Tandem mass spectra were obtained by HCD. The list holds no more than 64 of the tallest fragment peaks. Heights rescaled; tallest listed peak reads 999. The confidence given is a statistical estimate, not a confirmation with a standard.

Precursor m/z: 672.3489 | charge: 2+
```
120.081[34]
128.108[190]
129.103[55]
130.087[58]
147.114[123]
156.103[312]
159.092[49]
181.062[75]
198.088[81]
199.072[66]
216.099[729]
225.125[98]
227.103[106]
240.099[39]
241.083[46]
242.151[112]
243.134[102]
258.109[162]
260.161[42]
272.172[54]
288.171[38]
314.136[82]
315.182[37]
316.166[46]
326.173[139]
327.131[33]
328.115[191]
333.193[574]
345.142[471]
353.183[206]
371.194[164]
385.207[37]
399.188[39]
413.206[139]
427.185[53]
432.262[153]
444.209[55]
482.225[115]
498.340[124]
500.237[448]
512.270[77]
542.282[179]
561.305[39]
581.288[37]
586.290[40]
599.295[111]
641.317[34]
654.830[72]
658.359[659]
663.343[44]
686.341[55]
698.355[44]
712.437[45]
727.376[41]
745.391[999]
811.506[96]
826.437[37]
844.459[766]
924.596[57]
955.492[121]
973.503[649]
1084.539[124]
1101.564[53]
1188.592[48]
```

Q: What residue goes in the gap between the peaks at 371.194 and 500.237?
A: Between the peaks lies a gap of 129.043, matching glutamate (E), for which the residue mass is 129.043.

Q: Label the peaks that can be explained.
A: 147.11 [y(1) +K], 333.19 [y(2) +W], 432.26 [y(3) +V], 561.31 [y(4) +E], 658.36 [y(5) +P], 745.39 [y(6) +S], 844.46 [y(7) +V], 973.50 [y(8) +E], 1101.56 [y(9) +Q], 1188.59 [y(10) +S], 156.10 [b(1) +[Acetyl]-L], 243.13 [b(2) +S], 371.19 [b(3) +Q], 500.24 [b(4) +E], 686.34 [b(6) +VS], 129.10 [y(1)-H2O], 130.09 [y(1)-NH3], 315.18 [y(2)-H2O], 316.17 [y(2)-NH3], 727.38 [y(6)-H2O], 955.49 [y(8)-H2O], 1084.54 [y(9)-NH3], 542.28 [y(9)-H2O++], 586.29 [y(10)-NH3++], 225.13 [b(2)-H2O], 353.18 [b(3)-H2O], 482.23 [b(4)-H2O], 128.11 [a(1)], 663.34 [prec-H2O++], 198.09 [internal SQ-H2O], 216.10 [internal SQ], 227.10 [internal PE], 240.10 [internal QE-H2O], 258.11 [internal QE], 314.14 [internal SPE], 326.17 [internal PEV], 327.13 [internal SQE-H2O], 345.14 [internal SQE], 413.21 [internal EVSP], 444.21 [internal SQEV], 159.09 [immonium W]

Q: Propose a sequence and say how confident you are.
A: {"[Acetyl]-LSQEVSPEVWK": 0.99}

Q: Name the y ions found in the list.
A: y1, y2, y3, y4, y5, y6, y7, y8, y9 and y10.

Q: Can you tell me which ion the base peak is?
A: The ion y(6) accounts for m/z 745.391: the last 6 residues (SPEVWK), charge 1+.